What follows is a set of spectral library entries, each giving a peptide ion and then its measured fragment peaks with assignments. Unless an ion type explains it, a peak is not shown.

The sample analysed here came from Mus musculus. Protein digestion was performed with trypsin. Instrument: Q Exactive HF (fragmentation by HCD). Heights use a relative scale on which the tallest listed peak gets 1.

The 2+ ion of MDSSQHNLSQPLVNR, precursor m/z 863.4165
175.118		0.38 (y1)
247.073		0.15 (b2)
252.108		0.08 (internal HN)
289.162		0.29 (y2)
334.105		0.12 (b3)
403.124		0.12 (b4-H2O)
589.320		0.16 (y10^2)
598.367		0.83 (y5)
658.258		0.28 (a6)
686.256		0.11 (b6)
726.424		0.13 (y6)
800.295		0.33 (b7)
813.451		0.82 (y7)
913.377		0.13 (b8)
926.537		0.49 (y8)
1040.581		1.00 (y9)
1128.467		0.11 (b10)
1177.646		0.52 (y10)
Estimated probability: 99%

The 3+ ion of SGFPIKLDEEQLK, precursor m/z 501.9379
120.081		1.00 (imm F)
129.102		0.26 (y1-H2O)
130.086		0.06 (y1-NH3)
145.061		0.03 (b2)
147.112		0.08 (y1)
183.149		0.23 (internal PI-CO)
211.143		0.06 (internal PI)
242.185		0.03 (y2-H2O)
258.108		0.02 (internal EQ)
260.196		0.05 (y2)
339.239		0.02 (internal PIK)
371.230		0.02 (y3-NH3)
387.146		0.02 (internal EEQ)
388.254		0.02 (y3)
404.897		0.02 (y10^3)
452.322		0.02 (internal PIKL)
517.298		0.02 (y4)
567.345		0.02 (internal PIKLD)
606.840		0.04 (y10^2)
646.335		0.04 (y5)
761.363		0.07 (y6)
874.448		0.13 (y7)
1002.543		0.11 (y8)
1115.623		0.02 (y9)
Estimated probability: 99%

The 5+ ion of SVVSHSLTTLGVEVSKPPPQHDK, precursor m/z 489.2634
129.102		0.88 (y1-H2O)
130.086		0.07 (y1-NH3)
147.113		0.09 (y1)
159.112		1.00 (a2)
187.107		0.18 (b2)
262.142		0.06 (y2)
286.138		0.14 (internal GVE)
324.167		0.04 (internal VSH)
399.199		0.10 (y3)
409.710		0.18 (y7^2)
411.196		0.05 (internal VSHS)
517.272		0.04 (y9^2)
566.812		0.06 (y10^2)
622.326		0.06 (y11-H2O^2)
624.307		0.17 (y5)
631.327		0.07 (y11^2)
672.310		0.07 (internal PPPQHD)
709.370		0.10 (y13^2)
721.360		0.29 (y6)
800.408		0.05 (y7-H2O)
818.413		0.75 (y7)
1033.534		0.06 (y9)
Estimated probability: 99%